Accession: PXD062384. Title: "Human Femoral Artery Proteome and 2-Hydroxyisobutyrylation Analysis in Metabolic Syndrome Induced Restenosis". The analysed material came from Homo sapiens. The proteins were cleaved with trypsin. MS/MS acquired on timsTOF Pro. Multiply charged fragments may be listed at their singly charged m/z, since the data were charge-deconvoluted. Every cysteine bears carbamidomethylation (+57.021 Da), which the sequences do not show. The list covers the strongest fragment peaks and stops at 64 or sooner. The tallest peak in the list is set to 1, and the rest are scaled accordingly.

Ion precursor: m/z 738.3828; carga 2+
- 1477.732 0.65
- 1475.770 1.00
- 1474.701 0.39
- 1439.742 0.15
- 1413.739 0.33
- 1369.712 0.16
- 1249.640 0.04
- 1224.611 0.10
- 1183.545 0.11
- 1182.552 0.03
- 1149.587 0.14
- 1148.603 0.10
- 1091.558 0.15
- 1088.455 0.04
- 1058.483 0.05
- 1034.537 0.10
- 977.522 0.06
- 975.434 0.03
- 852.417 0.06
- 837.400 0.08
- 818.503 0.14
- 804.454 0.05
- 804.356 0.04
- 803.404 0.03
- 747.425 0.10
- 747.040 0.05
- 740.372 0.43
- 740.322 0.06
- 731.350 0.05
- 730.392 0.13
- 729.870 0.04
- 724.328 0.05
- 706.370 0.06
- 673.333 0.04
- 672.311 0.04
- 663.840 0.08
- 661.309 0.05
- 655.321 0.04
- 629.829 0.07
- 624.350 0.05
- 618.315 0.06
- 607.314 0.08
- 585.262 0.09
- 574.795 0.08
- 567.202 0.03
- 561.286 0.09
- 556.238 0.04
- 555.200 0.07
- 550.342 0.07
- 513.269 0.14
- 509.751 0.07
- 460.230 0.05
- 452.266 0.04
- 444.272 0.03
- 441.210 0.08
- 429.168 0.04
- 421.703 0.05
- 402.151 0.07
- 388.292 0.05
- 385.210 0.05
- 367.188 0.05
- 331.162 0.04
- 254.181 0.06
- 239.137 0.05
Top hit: [Delta:H(2)C(2)]-ISTGGGETEETLKK - 0.35
Fragment ions: 385.210 [b4], 388.292 [y3], 574.795 [y11 2+], 729.870 [precursor-NH3 2+], 730.392 [y6-NH3], 747.425 [y6], 977.522 [y8], 1034.537 [y9], 1091.558 [y10], 1183.545 [b12-H2O], 1249.640 [y12], 1475.770 [precursor]